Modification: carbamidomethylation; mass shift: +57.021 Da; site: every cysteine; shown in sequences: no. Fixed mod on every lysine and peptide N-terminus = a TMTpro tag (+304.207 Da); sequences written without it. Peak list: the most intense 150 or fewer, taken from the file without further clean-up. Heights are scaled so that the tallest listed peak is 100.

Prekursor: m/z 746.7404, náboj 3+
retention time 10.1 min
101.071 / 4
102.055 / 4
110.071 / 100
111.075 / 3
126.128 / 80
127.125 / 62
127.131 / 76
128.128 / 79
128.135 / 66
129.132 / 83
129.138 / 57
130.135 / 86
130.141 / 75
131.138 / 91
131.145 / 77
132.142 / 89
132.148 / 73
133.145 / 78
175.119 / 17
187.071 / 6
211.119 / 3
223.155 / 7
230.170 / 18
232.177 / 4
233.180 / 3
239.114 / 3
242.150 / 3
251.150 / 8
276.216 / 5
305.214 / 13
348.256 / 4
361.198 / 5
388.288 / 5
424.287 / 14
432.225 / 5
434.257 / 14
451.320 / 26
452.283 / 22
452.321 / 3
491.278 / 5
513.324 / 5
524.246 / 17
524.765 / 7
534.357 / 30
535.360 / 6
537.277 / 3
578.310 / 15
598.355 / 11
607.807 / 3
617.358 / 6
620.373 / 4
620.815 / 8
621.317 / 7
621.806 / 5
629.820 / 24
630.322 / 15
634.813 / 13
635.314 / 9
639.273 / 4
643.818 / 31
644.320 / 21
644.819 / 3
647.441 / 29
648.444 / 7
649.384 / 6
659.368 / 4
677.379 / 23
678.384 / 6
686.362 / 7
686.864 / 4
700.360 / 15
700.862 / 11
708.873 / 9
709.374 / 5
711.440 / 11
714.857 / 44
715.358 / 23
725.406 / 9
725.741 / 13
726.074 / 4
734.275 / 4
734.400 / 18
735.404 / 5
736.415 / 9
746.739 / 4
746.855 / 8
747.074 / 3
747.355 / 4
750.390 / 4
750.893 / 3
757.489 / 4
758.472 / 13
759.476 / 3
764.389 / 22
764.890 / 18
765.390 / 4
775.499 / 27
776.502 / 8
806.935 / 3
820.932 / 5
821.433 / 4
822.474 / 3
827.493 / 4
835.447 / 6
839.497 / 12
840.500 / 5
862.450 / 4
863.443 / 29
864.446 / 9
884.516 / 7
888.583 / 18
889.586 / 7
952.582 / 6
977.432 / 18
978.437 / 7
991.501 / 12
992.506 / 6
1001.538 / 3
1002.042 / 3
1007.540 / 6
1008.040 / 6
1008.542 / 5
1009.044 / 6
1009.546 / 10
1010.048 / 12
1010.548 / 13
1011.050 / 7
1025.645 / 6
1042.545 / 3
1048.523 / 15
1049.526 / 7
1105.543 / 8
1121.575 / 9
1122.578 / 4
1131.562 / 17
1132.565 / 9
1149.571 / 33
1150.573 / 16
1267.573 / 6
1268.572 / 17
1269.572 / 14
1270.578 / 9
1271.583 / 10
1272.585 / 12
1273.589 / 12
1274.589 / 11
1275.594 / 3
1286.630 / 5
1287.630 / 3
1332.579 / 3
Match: EGSVGEQGTHLQLM[Oxidation]K
Match confidence: 0.99
Modifications: oxidation on M14
Molecular formula: C83[13C]14H162N22[15N]4O31S
Calculated mass: 2237.1971 Da
Share of listed intensity explained: 77%
Bond coverage: 14 of 14
Annotation: Imm-Q (101.07) | Imm-E (102.06) | Imm-H (110.07) | Imm-H 13C (111.08) | reporter (126.13) | reporter (127.13) | reporter (127.13) | reporter (128.13) | reporter (128.14) | reporter (129.13) | reporter (129.14) | reporter (130.14) | reporter (130.14) | reporter (131.14) | reporter (131.15) | reporter (132.14) | reporter (132.15) | reporter (133.15) | GE internal (187.07) | TH-CO internal (211.12) | HL-CO internal (223.16) | TH internal (239.11) | LQ internal (242.15) | HL internal (251.15) | cleaved tag (305.21) | b1 (434.26) | y1 (451.32) | y1 13C (452.32) | b2 (491.28) | y2-CH4SO (534.36) | y2-CH4SO 13C (535.36) | b3 (578.31) | y2 (598.36) | b10-H2O²⁺ (634.81) | b10-H2O²⁺ 13C (635.31) | b10²⁺ (643.82) | b10²⁺ 13C (644.32) | b10²⁺ 13C2 (644.82) | y3-CH4SO (647.44) | y3-CH4SO 13C (648.44) | a4 (649.38) | b4-H2O (659.37) | b4 (677.38) | b4 13C (678.38) | b11²⁺ (700.36) | b11²⁺ 13C (700.86) | y3 (711.44) | parent-CH4SO³⁺ (725.41) | parent-CH4SO³⁺ 13C (725.74) | parent-CH4SO³⁺ 13C2 (726.07) | b5 (734.40) | b5 13C (735.40) | parent³⁺ (746.74) | parent³⁺ 13C (747.07) | b12²⁺ (764.39) | b12²⁺ 13C (764.89) | b12²⁺ 13C2 (765.39) | y4-CH4SO (775.50) | y4-CH4SO 13C (776.50) | b13²⁺ (820.93) | b13²⁺ 13C (821.43) | y4-NH3 (822.47) | a6 (835.45) | y4 (839.50) | y4 13C (840.50) | b6 (863.44) | b6 13C (864.45) | y5-CH4SO (888.58) | y5-CH4SO 13C (889.59) | y5 (952.58) | b7 (991.50) | b7 13C (992.51) | y6-CH4SO (1025.65) | b8 (1048.52) | b8 13C (1049.53) | a9 (1121.58) | a9 13C (1122.58) | b9-H2O (1131.56) | b9-H2O 13C (1132.57) | b9 (1149.57) | b9 13C (1150.57) | b10 (1286.63) | b10 13C (1287.63)

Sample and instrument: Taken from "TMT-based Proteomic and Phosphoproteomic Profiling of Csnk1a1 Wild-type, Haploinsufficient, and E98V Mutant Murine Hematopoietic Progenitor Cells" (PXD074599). Sample organism: Mus musculus. SDS lysis, PAC/SP3 Lys-C/trypsin digestion, TMTpro 16-plex labelling and pooling, Ti-IMAC phosphoenrichment, high-pH fractionation (46 proteome or 12 phospho fractions), Evosep One 60 SPD, Orbitrap Exploris 480 positive Top10 DDA with HCD. The sample: material: hematopoietic progenitor cells; extract: total proteome; mixed genotypes: Csnk1a1 wild type, heterozygous floxed, haploinsufficient, E98V mutant; fraction: 28. The proteins were cleaved with trypsin. The instrument was Orbitrap Exploris 480, and the fragmentation method was HCD.